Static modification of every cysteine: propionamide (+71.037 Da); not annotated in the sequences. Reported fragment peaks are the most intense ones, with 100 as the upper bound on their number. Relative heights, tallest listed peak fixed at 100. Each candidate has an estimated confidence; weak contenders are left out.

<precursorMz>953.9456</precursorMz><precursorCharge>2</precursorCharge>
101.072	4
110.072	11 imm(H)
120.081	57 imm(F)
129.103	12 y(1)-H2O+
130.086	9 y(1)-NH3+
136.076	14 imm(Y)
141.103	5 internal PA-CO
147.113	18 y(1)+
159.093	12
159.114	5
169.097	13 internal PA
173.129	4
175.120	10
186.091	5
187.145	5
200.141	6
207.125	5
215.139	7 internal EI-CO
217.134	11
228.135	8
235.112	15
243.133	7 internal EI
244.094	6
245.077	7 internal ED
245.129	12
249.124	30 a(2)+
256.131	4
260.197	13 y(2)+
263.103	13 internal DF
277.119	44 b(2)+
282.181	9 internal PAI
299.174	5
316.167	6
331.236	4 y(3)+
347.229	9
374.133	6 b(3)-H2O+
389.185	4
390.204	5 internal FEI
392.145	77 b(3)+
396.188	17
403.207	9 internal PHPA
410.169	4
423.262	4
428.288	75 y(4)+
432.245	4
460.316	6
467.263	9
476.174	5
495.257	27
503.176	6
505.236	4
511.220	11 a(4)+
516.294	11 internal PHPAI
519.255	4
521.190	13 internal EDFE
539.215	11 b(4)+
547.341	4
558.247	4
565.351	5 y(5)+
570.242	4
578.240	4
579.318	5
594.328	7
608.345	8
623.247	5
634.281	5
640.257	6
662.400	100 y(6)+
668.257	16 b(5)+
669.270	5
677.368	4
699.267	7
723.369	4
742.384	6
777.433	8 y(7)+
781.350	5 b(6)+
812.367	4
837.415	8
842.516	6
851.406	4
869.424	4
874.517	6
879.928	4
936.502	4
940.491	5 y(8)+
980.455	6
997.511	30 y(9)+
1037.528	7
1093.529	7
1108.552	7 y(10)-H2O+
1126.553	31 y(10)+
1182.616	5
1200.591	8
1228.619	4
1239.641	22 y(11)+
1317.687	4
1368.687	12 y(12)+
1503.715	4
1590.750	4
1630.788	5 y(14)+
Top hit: FEDFEIEGYDPHPAIK
Estimated probability: 0.99
Modifications: none
Monoisotopic mass: 1905.8785 Da
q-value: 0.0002
Observed mass: 1905.877 Da
Probably co-isolated: FPASGNMYSINEGNYIK [z=2] - b(2)+ 245.129, b(3)+ 316.167, y(3)+ 423.262, y(5)+ 594.328, y(6)+ 723.369, y(7)+ 837.415, y(9)+ 1037.528, y(10)+ 1200.591

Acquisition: Digestion of the proteins employed trypsin. The mass spectrometer used for acquisition was Q Exactive.